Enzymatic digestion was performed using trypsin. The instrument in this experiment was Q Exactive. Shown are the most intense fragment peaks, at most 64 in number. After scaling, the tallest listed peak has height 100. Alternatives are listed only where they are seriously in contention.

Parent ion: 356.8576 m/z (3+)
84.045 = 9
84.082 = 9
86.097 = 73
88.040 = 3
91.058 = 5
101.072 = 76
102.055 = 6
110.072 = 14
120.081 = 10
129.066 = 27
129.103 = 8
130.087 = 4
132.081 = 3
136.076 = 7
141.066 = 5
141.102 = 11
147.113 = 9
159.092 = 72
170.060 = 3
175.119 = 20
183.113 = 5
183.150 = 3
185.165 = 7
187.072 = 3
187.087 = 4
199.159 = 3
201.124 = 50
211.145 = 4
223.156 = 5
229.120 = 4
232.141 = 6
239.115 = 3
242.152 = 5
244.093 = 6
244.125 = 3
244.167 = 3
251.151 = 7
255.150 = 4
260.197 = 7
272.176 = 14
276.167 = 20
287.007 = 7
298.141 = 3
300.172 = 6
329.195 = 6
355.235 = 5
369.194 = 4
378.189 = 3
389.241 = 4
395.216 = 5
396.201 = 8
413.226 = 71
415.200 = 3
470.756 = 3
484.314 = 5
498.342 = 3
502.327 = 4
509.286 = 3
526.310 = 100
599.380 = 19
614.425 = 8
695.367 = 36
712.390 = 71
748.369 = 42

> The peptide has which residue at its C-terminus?
Arginine, R.

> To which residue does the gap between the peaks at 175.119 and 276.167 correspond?
Measured gap 101.048 versus residue mass 101.048: a match to threonine (T).

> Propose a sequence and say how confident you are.
GADLWLHTR
Confidence: almost certain, 99%

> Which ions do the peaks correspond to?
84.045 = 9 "?"
84.082 = 9 "?"
86.097 = 73 "imm. L/I"
88.040 = 3 "imm. D"
91.058 = 5 "?"
101.072 = 76 "a2"
102.055 = 6 "?"
110.072 = 14 "imm. H"
120.081 = 10 "?"
129.066 = 27 "b2"
129.103 = 8 "?"
130.087 = 4 "?"
132.081 = 3 "?"
136.076 = 7 "?"
141.066 = 5 "?"
141.102 = 11 "?"
147.113 = 9 "?"
159.092 = 72 "imm. W"
170.060 = 3 "?"
175.119 = 20 "y1"
183.113 = 5 "?"
183.150 = 3 "?"
185.165 = 7 "?"
187.072 = 3 "int AD"
187.087 = 4 "?"
199.159 = 3 "?"
201.124 = 50 "int DL-CO"
211.145 = 4 "?"
223.156 = 5 "int LH-CO"
229.120 = 4 "int DL"
232.141 = 6 "?"
239.115 = 3 "int HT"
242.152 = 5 "?"
244.093 = 6 "b3"
244.125 = 3 "?"
244.167 = 3 "?"
251.151 = 7 "int LH"
255.150 = 4 "?"
260.197 = 7 "?"
272.176 = 14 "int LW-CO"
276.167 = 20 "y2"
287.007 = 7 "?"
298.141 = 3 "?"
300.172 = 6 "int LW"
329.195 = 6 "?"
355.235 = 5 "?"
369.194 = 4 "?"
378.189 = 3 "?"
389.241 = 4 "?"
395.216 = 5 "y3-H2O"
396.201 = 8 "y3-NH3"
413.226 = 71 "y3"
415.200 = 3 "int DLW"
470.756 = 3 "y7++"
484.314 = 5 "?"
498.342 = 3 "?"
502.327 = 4 "?"
509.286 = 3 "y4-NH3"
526.310 = 100 "y4"
599.380 = 19 "?"
614.425 = 8 "?"
695.367 = 36 "y5-NH3"
712.390 = 71 "y5"
748.369 = 42 "?"

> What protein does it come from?
Fibronectin-binding domain-containing protein (FUT82_13135, A0AAE6IV23, Treponema phagedenis), residues 372 to 380 (not unique: other genes encoding it, 1).

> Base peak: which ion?
Peak at m/z 526.310, assigned y4: the last 4 residues (LHTR), charge 1+.

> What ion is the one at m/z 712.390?
The peak at m/z 712.390 comes from y5, that is, the last 5 residues (WLHTR), charge 1+.

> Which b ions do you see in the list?
b2 and b3.